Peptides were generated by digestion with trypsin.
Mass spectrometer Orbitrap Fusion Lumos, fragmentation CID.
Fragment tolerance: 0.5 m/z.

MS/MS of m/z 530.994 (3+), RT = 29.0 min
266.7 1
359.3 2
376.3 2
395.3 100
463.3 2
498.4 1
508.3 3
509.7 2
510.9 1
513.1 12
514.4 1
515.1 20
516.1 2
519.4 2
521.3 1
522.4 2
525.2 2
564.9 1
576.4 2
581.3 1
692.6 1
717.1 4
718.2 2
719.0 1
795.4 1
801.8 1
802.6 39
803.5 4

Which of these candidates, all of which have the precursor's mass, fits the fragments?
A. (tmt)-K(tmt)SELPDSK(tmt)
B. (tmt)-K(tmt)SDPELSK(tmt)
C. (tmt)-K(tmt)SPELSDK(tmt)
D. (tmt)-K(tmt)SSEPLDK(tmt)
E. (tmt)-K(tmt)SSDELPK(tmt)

Answer: B, (tmt)-K(tmt)SDPELSK(tmt).

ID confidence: firm
Labelled peaks:
b3^2 395.3
b5^2 508.3
precursor-H2O^3 525.2
y3 576.4
y5 802.6
y5 iso1 803.5